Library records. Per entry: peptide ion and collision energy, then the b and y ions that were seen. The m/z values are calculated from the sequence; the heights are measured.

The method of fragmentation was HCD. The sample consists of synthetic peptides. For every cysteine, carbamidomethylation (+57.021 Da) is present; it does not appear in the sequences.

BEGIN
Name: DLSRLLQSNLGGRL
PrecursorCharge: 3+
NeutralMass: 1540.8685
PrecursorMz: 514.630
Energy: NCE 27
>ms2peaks
[402.25:1.00] = y4
[657.39:0.61] = y12(2+)
[515.33:0.42] = y5
[698.42:0.38] = b6
[716.40:0.34] = y7
[826.48:0.21] = b7
[1027.55:0.21] = b9
[629.37:0.19] = y6
[229.12:0.17] = b2
[585.34:0.17] = b5
[413.74:0.16] = b7(2+)
[514.28:0.14] = b9(2+)
[570.82:0.12] = b10(2+)
[345.22:0.08] = y3
[844.46:0.08] = y8
[913.51:0.08] = b8
[457.26:0.07] = b8(2+)
[472.25:0.07] = b4
[132.10:0.05] = y1
[258.17:0.05] = y5(2+)
[349.71:0.05] = b6(2+)
[293.17:0.03] = b5(2+)
[613.87:0.03] = y11(2+)
[705.89:0.03] = b13(2+)
[316.15:0.02] = b3
[358.71:0.02] = y7(2+)
[422.74:0.01] = y8(2+)
END

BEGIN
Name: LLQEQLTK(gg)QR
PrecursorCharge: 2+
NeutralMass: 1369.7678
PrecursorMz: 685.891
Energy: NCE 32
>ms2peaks
[1016.55:1.00] = y7
[646.36:0.84] = y4
[1144.61:0.66] = y8
[887.51:0.62] = y6
[759.45:0.57] = y5
[545.32:0.35] = y3
[303.18:0.25] = y2
[227.18:0.22] = b2
[355.23:0.20] = b3
[175.12:0.17] = y1
[612.34:0.12] = b5
[629.35:0.12] = y9(2+)
[484.28:0.08] = b4
[572.81:0.07] = y8(2+)
[1257.69:0.04] = y9
[725.42:0.03] = b6
END

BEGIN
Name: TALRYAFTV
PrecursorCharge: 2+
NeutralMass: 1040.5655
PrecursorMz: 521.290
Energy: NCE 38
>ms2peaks
[676.38:1.00] = b6
[823.45:0.99] = b7
[219.13:0.71] = y2
[118.09:0.55] = y1
[442.28:0.40] = b4
[173.09:0.34] = b2
[869.49:0.32] = y7
[605.34:0.24] = b5
[924.49:0.15] = b8
[756.40:0.08] = y6
[940.53:0.05] = y8
[286.18:0.04] = b3
[338.69:0.04] = b6(2+)
END

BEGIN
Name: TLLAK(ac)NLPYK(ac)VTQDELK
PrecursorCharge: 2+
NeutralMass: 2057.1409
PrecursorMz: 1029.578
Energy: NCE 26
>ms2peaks
[1262.66:1.00] = y10
[796.49:0.21] = b7
[1489.79:0.20] = y12
[733.37:0.17] = y6
[1375.75:0.17] = y11
[215.14:0.10] = b2
[328.22:0.09] = b3
[569.37:0.07] = b5
[683.41:0.07] = b6
[832.44:0.07] = y7
[1002.55:0.07] = y8
[1659.90:0.07] = y13
[399.26:0.05] = b4
[830.45:0.05] = y13(2+)
[922.51:0.04] = y15(2+)
[1165.61:0.04] = y9
[1730.93:0.04] = y14
[504.27:0.03] = y4
[632.33:0.03] = y5
[865.97:0.03] = y14(2+)
[260.20:0.02] = y2
[1226.71:0.02] = b10
[1325.78:0.02] = b11
[631.83:0.01] = y10(2+)
[688.38:0.01] = y11(2+)
END

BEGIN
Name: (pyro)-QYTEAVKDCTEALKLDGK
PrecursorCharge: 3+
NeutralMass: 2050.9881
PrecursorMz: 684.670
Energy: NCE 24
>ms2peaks
[924.94:1.00] = b16(2+)
[204.13:0.78] = y2
[689.36:0.46] = y12(2+)
[774.41:0.38] = y14(2+)
[738.89:0.32] = y13(2+)
[576.23:0.25] = b5
[675.30:0.21] = b6
[744.46:0.18] = y7
[376.15:0.16] = b3
[505.19:0.15] = b4
[147.11:0.14] = y1
[673.42:0.14] = y6
[625.31:0.12] = y11(2+)
[838.93:0.12] = y15(2+)
[560.34:0.11] = y5
[372.73:0.10] = y7(2+)
[567.79:0.10] = y10(2+)
[432.25:0.08] = y4
[873.50:0.07] = y8
[918.42:0.07] = b8
[319.16:0.06] = y3
[889.45:0.05] = y16(2+)
[974.55:0.04] = y9
[1078.45:0.04] = b9
[275.10:0.03] = b2
[437.26:0.03] = y8(2+)
[487.78:0.03] = y9(2+)
[1179.50:0.03] = b10
[1308.54:0.03] = b11
[1492.66:0.03] = b13
[337.22:0.02] = y6(2+)
[654.77:0.02] = b11(2+)
END

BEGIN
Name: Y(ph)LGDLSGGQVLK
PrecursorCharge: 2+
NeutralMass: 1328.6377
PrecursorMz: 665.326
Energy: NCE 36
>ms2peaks
[973.53:1.00] = y10
[688.40:0.77] = y7
[147.11:0.54] = y1
[601.37:0.42] = y6
[801.48:0.40] = y8
[260.20:0.36] = y2
[357.12:0.36] = b2
[916.51:0.20] = y9
[359.27:0.16] = y3
[529.17:0.07] = b4
[544.35:0.07] = y5
[414.14:0.06] = b3
[301.19:0.05] = y6(2+)
[1086.62:0.04] = y11
[487.32:0.03] = y4
END

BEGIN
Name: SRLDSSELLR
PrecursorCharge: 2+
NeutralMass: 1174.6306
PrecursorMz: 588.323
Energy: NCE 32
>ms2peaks
[175.12:1.00] = y1
[704.39:0.88] = y6
[932.50:0.74] = y8
[775.36:0.72] = b7
[888.44:0.64] = b8
[472.25:0.61] = b4
[819.42:0.46] = y7
[1001.53:0.43] = b9
[401.29:0.31] = y3
[244.14:0.17] = b2
[288.20:0.09] = y2
[617.36:0.09] = y5
[646.32:0.07] = b6
[559.28:0.06] = b5
[530.33:0.05] = y4
[544.81:0.05] = y9(2+)
[388.18:0.04] = b7(2+)
END

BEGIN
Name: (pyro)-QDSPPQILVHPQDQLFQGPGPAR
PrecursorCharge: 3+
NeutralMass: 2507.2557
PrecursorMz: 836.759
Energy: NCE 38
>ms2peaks
[1410.71:1.00] = y13
[554.30:0.56] = y6
[829.43:0.46] = y8
[1070.57:0.27] = y10
[1185.60:0.27] = y11
[175.12:0.25] = y1
[497.28:0.24] = y5
[682.36:0.24] = y7
[942.52:0.21] = y9
[1547.77:0.20] = y14
[705.86:0.19] = y13(2+)
[411.15:0.18] = b4
[1313.66:0.13] = y12
[227.07:0.09] = b2
[774.39:0.09] = y14(2+)
[636.26:0.08] = b6
[749.35:0.08] = b7
[343.21:0.07] = y3
[1049.56:0.07] = y19(2+)
[314.10:0.05] = b3
[937.01:0.05] = y17(2+)
[400.23:0.04] = y4
END

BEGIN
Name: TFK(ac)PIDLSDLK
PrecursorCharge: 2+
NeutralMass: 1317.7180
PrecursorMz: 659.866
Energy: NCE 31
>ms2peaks
[900.50:1.00] = y8
[419.23:0.23] = b3
[535.81:0.22] = y9(2+)
[1070.61:0.18] = y9
[260.20:0.09] = y2
[249.12:0.08] = b2
[690.37:0.08] = y6
[575.34:0.07] = y5
[462.26:0.05] = y4
[803.45:0.05] = y7
[147.11:0.03] = y1
[450.76:0.03] = y8(2+)
[375.22:0.02] = y3
[609.34:0.01] = y10(2+)
END

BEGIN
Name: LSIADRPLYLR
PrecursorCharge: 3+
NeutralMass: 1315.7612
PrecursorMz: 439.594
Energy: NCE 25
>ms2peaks
[602.35:1.00] = y10(2+)
[558.83:0.87] = y9(2+)
[502.29:0.49] = y8(2+)
[201.12:0.12] = b2
[466.77:0.08] = y7(2+)
[409.26:0.07] = y6(2+)
[175.12:0.02] = y1
[661.40:0.02] = y5
END

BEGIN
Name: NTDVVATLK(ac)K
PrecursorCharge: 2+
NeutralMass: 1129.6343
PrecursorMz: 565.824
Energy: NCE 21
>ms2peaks
[701.46:1.00] = y6
[915.55:0.88] = y8
[602.39:0.68] = y5
[216.10:0.60] = b2
[430.19:0.49] = b4
[331.12:0.33] = b3
[800.52:0.33] = y7
[531.35:0.28] = y4
[147.11:0.23] = y1
[317.22:0.23] = y2
[529.26:0.20] = b5
[984.54:0.19] = b9
[508.80:0.09] = y9(2+)
[814.43:0.09] = b8
[430.30:0.08] = y3
[600.30:0.08] = b6
[400.77:0.02] = y7(2+)
END

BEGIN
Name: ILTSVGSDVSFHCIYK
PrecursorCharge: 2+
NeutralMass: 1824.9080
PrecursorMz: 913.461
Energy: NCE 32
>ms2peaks
[1312.60:1.00] = y11
[227.18:0.61] = b2
[954.45:0.34] = y7
[720.35:0.29] = y5
[583.29:0.26] = y4
[310.18:0.22] = y2
[1255.58:0.22] = y10
[1053.52:0.21] = y8
[1411.67:0.21] = y12
[800.38:0.20] = y14(2+)
[1599.75:0.20] = y14
[328.22:0.16] = b3
[1168.55:0.16] = y9
[1498.70:0.16] = y13
[867.42:0.14] = y6
[656.80:0.12] = y11(2+)
[147.11:0.11] = y1
[706.34:0.11] = y12(2+)
[749.85:0.09] = y13(2+)
[415.26:0.06] = b4
[423.26:0.06] = y3
[702.33:0.06] = b13(2+)
[856.92:0.05] = y15(2+)
[628.29:0.04] = y10(2+)
[527.26:0.03] = y8(2+)
[773.40:0.03] = b8
[1403.66:0.03] = b13
[514.32:0.02] = b5
[1516.75:0.02] = b14
END

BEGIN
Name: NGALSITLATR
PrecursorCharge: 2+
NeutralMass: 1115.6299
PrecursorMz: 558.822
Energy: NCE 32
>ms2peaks
[761.45:1.00] = y7
[243.11:0.84] = b3
[874.54:0.63] = y8
[561.34:0.47] = y5
[172.07:0.42] = b2
[674.42:0.30] = y6
[175.12:0.18] = y1
[460.29:0.11] = y4
[347.20:0.10] = y3
[945.57:0.10] = y9
[356.19:0.06] = b4
[276.17:0.04] = y2
[1002.59:0.03] = y10
[443.22:0.02] = b5
END